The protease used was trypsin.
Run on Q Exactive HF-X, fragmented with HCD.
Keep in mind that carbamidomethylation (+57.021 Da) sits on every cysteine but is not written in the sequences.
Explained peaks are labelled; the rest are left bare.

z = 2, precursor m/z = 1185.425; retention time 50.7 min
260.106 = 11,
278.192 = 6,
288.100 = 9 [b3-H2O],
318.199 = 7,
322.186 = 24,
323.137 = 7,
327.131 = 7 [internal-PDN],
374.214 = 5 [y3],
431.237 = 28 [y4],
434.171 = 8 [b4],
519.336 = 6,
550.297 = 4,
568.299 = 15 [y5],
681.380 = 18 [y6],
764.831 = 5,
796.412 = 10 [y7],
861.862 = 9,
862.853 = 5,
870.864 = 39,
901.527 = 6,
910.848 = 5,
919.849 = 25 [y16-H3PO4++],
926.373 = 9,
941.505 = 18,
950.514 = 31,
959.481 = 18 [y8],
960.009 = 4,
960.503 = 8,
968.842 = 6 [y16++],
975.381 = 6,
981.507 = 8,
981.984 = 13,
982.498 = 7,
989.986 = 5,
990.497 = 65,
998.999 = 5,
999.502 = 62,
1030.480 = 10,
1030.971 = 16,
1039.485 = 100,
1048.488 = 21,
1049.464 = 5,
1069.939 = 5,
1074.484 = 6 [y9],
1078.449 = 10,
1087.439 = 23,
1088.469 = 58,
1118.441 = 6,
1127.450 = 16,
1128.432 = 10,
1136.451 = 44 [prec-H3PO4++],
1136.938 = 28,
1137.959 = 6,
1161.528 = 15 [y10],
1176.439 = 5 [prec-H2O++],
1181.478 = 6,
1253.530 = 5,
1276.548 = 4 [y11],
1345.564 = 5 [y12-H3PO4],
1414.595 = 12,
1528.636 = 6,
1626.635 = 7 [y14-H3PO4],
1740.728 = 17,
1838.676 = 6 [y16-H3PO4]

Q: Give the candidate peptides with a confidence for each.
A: SSMQPDNS[Phospho]S[Phospho]DSDYDLHGAQR - 99%

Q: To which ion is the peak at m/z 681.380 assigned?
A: m/z 681.380 represents y6, namely the last 6 residues (LHGAQR), charge 1+.

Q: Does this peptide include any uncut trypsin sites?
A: No.

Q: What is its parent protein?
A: T-cell surface glycoprotein CD5 (CD5, P06127), residues 475 to 494.